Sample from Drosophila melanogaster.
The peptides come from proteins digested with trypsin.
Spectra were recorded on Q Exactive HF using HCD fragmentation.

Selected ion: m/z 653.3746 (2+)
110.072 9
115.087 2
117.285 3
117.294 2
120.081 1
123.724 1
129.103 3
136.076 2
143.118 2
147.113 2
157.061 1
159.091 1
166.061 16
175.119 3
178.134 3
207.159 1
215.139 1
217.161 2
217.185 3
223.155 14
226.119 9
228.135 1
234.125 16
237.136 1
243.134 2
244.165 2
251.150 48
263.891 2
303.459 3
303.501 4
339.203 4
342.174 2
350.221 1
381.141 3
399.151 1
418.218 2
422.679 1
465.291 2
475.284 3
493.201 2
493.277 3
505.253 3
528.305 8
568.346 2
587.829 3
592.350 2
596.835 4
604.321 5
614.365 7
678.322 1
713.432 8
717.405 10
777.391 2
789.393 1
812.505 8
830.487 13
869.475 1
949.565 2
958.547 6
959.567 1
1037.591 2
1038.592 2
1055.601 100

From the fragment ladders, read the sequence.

From precursor m/z 653.3746 and charge 2+, the neutral mass comes to 1304.735 Da.

The y-ion series, read from the C-terminus, with a start of 19.018 (water plus a proton):
y1 175.119: +156.101 = R
y3 418.218: +243.099 = a gap that fits D + Q, or E + N, or G + W (order open)
y4 505.253: +87.035 = S
y5 604.321: +99.068 = V
y6 717.405: +113.084 = L/I
y7 830.487: +113.082 = L/I
y8 958.547: +128.060 = Q
y9 1055.601: +97.054 = P
Last y -> MH+ (whole peptide): 250.14 = a gap that fits H + L/I (order open)

Reading, N- to C-terminus: <250.14>PQLLVS<243.099>R (unresolved stretches are given as masses). Each L may be isoleucine.

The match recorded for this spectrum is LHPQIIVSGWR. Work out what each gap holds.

250.14: LH, 250.143 by calculation
243.099: GW, 243.101 by calculation
Peptide mass: 1304.735 Da (calculated).

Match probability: 99%
Peaks accounted for:
ion	m/z
y1 +R	175.12
y3 +GW	418.22
y4 +S	505.25
y5 +V	604.32
y6 +I	717.41
y7 +I	830.49
y8 +Q	958.55
y9 +P	1055.60
y9++	528.31
y10++ +H	596.84
b2 +LH	251.15
y9-H2O	1037.59
y10-H2O++	587.83
a2	223.16
PQ internal	226.12
PQI internal	339.20
immonium H	110.07
immonium W	159.09
y9-H2O 13C	1038.59